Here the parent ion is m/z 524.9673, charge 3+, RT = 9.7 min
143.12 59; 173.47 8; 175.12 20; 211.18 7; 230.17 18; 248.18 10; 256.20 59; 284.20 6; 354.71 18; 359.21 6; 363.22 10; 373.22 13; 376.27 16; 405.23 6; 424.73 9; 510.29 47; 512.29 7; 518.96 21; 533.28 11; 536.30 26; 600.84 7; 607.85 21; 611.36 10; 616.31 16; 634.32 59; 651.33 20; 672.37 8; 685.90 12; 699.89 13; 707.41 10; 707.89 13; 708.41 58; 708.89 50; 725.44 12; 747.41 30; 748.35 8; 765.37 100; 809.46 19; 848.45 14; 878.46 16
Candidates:
1. [+229.1629]-ESSTITPVRPTR - 0.99
Modifications: a TMT 6/10/11-plex tag on the N-terminus
Formula: C64[13C]4H118N19[15N]O22
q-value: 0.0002
Protein's organism: Chaetomium thermophilum
Precursor neutral mass: 1571.880 Da
Residues whose order the peaks leave open: P7-R9, P10-T11
Ion assignments:
143.12 59 (?); 173.47 8 (?); 175.12 20 (y1); 211.18 7 (?); 230.17 18 (whole tag); 248.18 10 (?); 256.20 59 (?); 284.20 6 (?); 354.71 18 (y6-NH3^2); 359.21 6 (b1); 363.22 10 (y6^2); 373.22 13 (y3); 376.27 16 (?); 405.23 6 (y7-NH3^2); 424.73 9 (?); 510.29 47 (?); 512.29 7 (y4-NH3); 518.96 21 (p-H2O^3); 533.28 11 (b3); 536.30 26 (?); 600.84 7 (b9^2); 607.85 21 (y11^2); 611.36 10 (y5-NH3); 616.31 16 (b4-H2O); 634.32 59 (b4); 651.33 20 (?); 672.37 8 (?); 685.90 12 (?); 699.89 13 (b11^2); 707.41 10 (?); 707.89 13 (?); 708.41 58 (?); 708.89 50 (?); 725.44 12 (y6); 747.41 30 (b5); 748.35 8 (?); 765.37 100 (?); 809.46 19 (y7-NH3); 848.45 14 (b6); 878.46 16 (?)

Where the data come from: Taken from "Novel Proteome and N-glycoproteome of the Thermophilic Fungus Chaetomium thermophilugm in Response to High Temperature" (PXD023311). The sample is from Thermochaetoides thermophila. The enzyme used for digestion was trypsin. Mass spectrometer: Q Exactive Plus. Fragmentation method: HCD.